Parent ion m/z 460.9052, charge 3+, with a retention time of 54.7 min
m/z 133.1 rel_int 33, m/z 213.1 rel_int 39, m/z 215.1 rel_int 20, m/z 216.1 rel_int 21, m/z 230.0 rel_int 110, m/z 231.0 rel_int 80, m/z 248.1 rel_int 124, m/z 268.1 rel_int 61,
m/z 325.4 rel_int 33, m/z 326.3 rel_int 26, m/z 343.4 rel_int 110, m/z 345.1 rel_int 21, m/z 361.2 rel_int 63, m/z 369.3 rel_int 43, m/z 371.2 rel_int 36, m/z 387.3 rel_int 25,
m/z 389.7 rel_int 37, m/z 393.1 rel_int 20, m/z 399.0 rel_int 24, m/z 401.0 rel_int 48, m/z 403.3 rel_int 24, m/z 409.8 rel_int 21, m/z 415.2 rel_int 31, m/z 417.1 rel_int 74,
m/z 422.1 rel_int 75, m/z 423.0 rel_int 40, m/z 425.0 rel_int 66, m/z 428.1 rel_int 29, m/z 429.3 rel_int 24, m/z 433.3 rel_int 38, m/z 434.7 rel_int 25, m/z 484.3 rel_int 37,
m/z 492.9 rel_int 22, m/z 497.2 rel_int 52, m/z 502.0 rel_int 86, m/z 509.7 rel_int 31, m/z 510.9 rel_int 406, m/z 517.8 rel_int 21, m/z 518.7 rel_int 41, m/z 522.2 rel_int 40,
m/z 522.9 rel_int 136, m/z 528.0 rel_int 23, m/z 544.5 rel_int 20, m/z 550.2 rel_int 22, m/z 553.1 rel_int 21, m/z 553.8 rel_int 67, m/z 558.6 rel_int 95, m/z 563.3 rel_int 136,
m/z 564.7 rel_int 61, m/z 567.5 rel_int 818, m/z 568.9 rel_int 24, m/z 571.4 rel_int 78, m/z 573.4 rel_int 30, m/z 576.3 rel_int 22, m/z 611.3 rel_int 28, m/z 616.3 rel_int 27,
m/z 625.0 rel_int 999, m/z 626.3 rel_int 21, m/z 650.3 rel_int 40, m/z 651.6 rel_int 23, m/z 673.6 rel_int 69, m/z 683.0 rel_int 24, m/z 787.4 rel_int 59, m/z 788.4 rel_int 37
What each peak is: 133.1 = y_1 +N, 248.1 = y_2 +D, 361.2 = y_3 +I, 563.3 = b_5, 650.3 = b_6 +S, 510.9 = b_9++ +KEL, 567.5 = b_10++ +I, 625.0 = b_11++ +D, 230.0 = y_2-H2O, 502.0 = b_9-H2O++, 558.6 = b_10-H2O++
Putative peptide: DGKYVSKELIDN (almost certain, 99%)
Modified residues: none
Matched intensity: 58%
Cleavages seen: 5 of 11
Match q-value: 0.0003
Protein: Phosphoglycerate mutase (gpm1, P36623)
Residues: 200-211
Species: Schizosaccharomyces pombe
Measured neutral mass: 1379.694 Da
Order not fixed by the main ion series: D1-V5, K7-L9

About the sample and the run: Organism: Schizosaccharomyces pombe OY26. Sample conditions: strain: oy26; material: whole cell lysate; extract: in-gel digest with AspN. Digest: Asp-N. The measurements used LTQ Orbitrap Elite as the mass spectrometer and CID for fragmentation. Low-resolution MS/MS; allow 0.5 m/z on fragment masses.